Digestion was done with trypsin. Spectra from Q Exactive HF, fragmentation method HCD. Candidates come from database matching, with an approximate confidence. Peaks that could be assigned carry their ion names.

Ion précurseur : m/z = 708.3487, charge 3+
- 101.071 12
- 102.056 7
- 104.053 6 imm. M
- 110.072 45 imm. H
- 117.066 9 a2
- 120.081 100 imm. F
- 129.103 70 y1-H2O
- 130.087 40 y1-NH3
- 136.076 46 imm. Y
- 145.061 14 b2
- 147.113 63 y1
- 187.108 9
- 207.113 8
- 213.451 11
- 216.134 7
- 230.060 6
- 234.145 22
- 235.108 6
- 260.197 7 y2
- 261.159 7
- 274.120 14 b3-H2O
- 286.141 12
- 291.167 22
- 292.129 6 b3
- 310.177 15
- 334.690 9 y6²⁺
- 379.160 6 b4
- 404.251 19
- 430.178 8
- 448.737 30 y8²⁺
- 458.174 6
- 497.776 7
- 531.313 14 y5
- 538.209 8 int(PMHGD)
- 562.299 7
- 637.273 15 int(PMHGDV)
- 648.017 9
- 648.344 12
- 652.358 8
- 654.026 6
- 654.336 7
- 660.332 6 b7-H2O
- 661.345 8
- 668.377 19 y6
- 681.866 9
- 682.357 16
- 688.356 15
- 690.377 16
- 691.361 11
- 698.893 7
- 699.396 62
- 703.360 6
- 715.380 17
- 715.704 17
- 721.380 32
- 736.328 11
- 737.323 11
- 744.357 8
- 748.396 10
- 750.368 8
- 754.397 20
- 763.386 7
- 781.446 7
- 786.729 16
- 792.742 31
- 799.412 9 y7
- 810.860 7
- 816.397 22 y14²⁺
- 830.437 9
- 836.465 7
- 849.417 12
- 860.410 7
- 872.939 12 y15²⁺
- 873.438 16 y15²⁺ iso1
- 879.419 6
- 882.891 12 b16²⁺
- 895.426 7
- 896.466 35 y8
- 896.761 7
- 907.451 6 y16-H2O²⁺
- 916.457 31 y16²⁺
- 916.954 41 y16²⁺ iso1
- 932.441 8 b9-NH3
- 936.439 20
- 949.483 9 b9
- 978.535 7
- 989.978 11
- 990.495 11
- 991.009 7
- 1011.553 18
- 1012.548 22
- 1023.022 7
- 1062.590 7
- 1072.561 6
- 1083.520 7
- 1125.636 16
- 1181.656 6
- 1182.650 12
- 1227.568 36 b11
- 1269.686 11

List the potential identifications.
1) GSFSLSVRDYDPMHGDVIK, 99%